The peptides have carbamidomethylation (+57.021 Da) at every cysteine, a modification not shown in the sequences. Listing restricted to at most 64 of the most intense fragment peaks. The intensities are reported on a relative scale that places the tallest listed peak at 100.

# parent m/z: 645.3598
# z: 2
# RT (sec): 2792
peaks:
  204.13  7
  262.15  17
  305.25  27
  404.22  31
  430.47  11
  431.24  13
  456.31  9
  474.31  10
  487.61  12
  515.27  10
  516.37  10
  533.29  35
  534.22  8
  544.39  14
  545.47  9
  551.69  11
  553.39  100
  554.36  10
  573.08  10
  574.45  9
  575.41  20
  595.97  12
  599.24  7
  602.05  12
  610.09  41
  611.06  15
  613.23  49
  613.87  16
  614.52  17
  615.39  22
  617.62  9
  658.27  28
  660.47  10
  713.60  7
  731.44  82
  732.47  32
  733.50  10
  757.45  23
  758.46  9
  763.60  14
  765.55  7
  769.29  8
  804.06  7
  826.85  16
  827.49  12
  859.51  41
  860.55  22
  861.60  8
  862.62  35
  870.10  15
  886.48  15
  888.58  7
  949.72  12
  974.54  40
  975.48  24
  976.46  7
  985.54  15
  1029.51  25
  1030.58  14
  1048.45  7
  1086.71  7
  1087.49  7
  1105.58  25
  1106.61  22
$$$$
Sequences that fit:
1) ALMDKVVEVTGK, probability 99%
Chemical formula: C56H100N14O18S; Intensity explained: 56%; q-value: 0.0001
Annotation:
| m/z | ion |
|---|---|
| 553.39 | y_10++ |
| 731.44 | y_7 |
| 610.09 | y_11++ |
| 859.51 | y_8 |
| 974.54 | y_9 |
| 533.29 | y_5 |
| 732.47 | y_7 isotope |
| 404.22 | y_4 |
| 658.27 | b_6 |
| 305.25 | y_3 |
| 1105.58 | y_10 |
| 975.48 | y_9 isotope |
| 757.45 | b_7 |
| 1106.61 | y_10 isotope |
| 860.55 | y_8 isotope |
| 886.48 | b_8 |
| 985.54 | b_9 |
| 431.24 | b_4 |
| 430.47 | y_8++ |
| 515.27 | y_5-H2O |
| 758.46 | b_7 isotope |
| 534.22 | y_5 isotope |
| 204.13 | y_2 |
| 1087.49 | y_10-H2O |
| 1086.71 | b_10 |

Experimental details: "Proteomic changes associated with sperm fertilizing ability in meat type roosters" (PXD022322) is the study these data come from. The biological material was derived from Gallus gallus. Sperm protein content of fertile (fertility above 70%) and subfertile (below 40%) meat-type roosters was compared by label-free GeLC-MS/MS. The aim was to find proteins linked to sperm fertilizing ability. Conditions of this sample: material: spermatozoa. Cleaved with trypsin. Which instrument? LTQ Orbitrap Velos. Expect fragment mass errors of up to 0.5 m/z.